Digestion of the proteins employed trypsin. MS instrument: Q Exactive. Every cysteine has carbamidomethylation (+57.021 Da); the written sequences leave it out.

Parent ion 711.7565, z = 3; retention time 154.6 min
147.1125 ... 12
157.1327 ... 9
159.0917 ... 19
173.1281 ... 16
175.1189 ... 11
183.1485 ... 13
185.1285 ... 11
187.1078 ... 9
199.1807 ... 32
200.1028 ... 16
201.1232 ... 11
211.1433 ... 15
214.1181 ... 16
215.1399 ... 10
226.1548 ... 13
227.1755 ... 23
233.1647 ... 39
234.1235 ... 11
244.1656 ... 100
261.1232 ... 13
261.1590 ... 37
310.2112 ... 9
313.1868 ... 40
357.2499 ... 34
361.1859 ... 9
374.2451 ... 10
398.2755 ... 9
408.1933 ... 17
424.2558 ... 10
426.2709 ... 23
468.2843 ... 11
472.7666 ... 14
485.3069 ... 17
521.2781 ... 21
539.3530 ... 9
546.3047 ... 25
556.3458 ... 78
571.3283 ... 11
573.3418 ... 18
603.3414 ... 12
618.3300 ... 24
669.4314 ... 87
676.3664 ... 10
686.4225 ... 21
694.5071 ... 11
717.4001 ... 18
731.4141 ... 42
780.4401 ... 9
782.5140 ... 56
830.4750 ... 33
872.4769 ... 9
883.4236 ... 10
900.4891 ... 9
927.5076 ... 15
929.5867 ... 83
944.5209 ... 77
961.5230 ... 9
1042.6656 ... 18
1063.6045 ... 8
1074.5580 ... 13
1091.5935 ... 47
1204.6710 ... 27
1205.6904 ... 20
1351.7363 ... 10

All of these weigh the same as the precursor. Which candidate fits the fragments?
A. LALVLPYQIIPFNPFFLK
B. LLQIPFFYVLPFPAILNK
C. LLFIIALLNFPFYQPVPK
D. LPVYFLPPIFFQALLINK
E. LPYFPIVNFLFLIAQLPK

The answer is E, LPYFPIVNFLFLIAQLPK. Number of matched b and y ions: 2 for A, 6 for B, 5 for C, 7 for D and 18 for E.

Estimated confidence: 98%
What each peak is:
147.1125 y1
244.1656 y2
357.2499 y3
485.3069 y4
556.3458 y5
669.4314 y6
782.5140 y7
929.5867 y8
1042.6656 y9
211.1433 b2
521.2781 b4
618.3300 b5
731.4141 b6
830.4750 b7
944.5209 b8
1091.5935 b9
1204.6710 b10
1351.7363 b11
226.1548 y2-H2O
468.2843 y4-NH3
927.5076 b8-NH3
1074.5580 b9-NH3
183.1485 a2
1063.6045 a9
157.1327 internal-IA-CO
185.1285 internal-IA
199.1807 internal-LI-CO
200.1028 internal-AQ
214.1181 internal-VN
227.1755 internal-LI
233.1647 internal-FL-CO
261.1232 internal-PY
261.1590 internal-FL
310.2112 internal-PIV
313.1868 internal-IAQ
361.1859 internal-VNF
374.2451 internal-LFL
408.1933 internal-PYF
424.2558 internal-PIVN
426.2709 internal-LIAQ
571.3283 internal-PIVNF
717.4001 internal-PYFPIV